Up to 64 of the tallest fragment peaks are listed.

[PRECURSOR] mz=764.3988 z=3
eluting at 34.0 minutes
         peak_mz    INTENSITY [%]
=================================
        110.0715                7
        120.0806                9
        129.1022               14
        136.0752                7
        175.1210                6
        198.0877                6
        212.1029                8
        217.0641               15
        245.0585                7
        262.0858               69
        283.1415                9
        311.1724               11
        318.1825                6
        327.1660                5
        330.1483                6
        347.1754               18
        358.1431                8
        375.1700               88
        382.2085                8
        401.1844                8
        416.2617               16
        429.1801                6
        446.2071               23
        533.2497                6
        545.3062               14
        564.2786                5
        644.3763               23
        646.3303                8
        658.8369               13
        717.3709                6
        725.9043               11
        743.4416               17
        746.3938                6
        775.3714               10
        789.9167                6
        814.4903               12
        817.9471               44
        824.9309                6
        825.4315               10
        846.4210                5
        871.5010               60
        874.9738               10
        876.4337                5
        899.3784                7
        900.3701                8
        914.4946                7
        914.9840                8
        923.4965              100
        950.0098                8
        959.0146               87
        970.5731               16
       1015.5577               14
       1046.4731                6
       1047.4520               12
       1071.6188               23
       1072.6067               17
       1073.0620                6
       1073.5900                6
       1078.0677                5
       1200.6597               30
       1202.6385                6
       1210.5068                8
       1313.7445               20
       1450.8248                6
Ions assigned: 175.1210 (y(1)), 416.2617 (y(4)), 545.3062 (y(5)), 644.3763 (y(6)), 743.4416 (y(7)), 871.5010 (y(9)), 970.5731 (y(10)), 1071.6188 (y(11)), 1200.6597 (y(12)), 1313.7445 (y(13)), 725.9043 (y(14) 2+), 817.9471 (y(16) 2+), 874.9738 (y(17) 2+), 923.4965 (y(18) 2+), 959.0146 (y(19) 2+), 1015.5577 (y(20) 2+), 262.0858 (b(2)), 375.1700 (b(3)), 446.2071 (b(4)), 914.4946 (y(18)-H2O 2+), 914.9840 (y(18)-NH3 2+), 950.0098 (y(19)-H2O 2+), 198.0877 (b(2)-CH4SO), 245.0585 (b(2)-NH3), 311.1724 (b(3)-CH4SO), 358.1431 (b(3)-NH3), 382.2085 (b(4)-CH4SO), 429.1801 (b(4)-NH3), 347.1754 (a(3)), 212.1029 (internal PN), 283.1415 (internal APN), 533.2497 (internal PNPSH), 564.2786 (internal PSHLE), 646.3303 (internal PNPSHL), 110.0715 (imm H)
Sequence: M[Oxidation]NIAPNPSHLETVGAVVEGIAR
Confidence: confident, 99%
Other possibilities: none found
Modifications: oxidation on M1 | Elemental formula: C98H163N29O32S | Mass error: +0.3 ppm | Bond coverage: 16 of 21 | Precursor neutral mass: 2290.175 Da | Order taken from the database: M1-N2, P7-S8, G14-A15, G19-A21

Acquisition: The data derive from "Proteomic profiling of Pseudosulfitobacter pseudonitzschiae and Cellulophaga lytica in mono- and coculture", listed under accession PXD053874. The study covers Cellulophaga lytica and Pseudosulfitobacter pseudonitzschiae. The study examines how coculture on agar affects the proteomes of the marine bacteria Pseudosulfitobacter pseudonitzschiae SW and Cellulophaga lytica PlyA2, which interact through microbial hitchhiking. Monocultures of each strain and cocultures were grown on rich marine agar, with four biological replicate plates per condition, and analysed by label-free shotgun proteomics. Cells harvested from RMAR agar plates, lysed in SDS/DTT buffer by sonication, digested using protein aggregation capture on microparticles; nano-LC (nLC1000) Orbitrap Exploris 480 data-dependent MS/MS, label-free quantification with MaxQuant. Recorded for this sample: material: cells from agar colonies; medium: RMAR agar (1.2% agar). The protein sample was treated with trypsin for digestion. Spectra were acquired by HCD fragmentation; the instrument was Orbitrap Exploris 480.